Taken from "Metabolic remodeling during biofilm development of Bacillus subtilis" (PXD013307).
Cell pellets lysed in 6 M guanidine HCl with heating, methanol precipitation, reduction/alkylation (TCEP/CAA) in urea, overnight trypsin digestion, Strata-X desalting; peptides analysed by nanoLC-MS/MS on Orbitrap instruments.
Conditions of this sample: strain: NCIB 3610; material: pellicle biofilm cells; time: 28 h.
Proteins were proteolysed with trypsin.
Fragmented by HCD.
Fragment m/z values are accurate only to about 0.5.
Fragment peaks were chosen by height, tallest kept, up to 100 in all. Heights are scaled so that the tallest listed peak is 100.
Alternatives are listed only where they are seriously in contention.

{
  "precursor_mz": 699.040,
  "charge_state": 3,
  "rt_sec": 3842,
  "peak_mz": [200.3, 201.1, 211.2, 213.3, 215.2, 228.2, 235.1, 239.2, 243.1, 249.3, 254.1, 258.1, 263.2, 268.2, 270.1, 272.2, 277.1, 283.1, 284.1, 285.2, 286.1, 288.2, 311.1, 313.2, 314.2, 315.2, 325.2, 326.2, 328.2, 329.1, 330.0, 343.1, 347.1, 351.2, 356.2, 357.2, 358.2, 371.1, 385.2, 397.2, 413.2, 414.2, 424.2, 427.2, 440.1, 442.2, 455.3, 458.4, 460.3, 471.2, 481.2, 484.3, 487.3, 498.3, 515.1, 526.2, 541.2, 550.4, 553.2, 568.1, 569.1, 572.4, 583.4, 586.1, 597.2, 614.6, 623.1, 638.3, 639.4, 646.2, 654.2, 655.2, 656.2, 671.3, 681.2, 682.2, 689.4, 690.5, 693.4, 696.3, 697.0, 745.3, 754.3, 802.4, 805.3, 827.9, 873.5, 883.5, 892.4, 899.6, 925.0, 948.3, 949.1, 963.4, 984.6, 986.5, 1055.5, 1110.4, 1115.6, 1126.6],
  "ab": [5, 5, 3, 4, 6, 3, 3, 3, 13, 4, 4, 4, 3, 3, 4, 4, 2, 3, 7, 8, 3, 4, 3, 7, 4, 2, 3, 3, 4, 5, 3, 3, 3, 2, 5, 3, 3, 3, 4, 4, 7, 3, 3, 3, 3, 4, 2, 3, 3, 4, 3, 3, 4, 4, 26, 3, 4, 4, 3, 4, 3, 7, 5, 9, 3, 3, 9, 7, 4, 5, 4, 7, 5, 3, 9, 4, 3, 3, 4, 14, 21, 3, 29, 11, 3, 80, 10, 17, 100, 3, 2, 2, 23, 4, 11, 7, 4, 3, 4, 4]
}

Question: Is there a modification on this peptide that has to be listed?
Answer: The answer is no.

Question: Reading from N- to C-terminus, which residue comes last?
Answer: R, that is, arginine.

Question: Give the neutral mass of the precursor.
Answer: From (m/z − 1.00728) × 3 we get 2094.098 Da.

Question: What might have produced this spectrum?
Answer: GAALEFDFTDLFIPQVRR
Confidence: 0.99

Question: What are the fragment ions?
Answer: b5 = 442.2; y8++ = 515.1; y10++ = 623.1; y11++ = 696.3; y12++ = 754.3; y13++ = 827.9; y14++ = 892.4

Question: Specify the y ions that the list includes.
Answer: y8, y10, y11, y12, y13 and y14.

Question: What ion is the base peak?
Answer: At m/z 892.4 the ion is y14++, which denotes the last 14 residues (EFDFTDLFIPQVRR), charge 2+.

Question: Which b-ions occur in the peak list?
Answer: b5.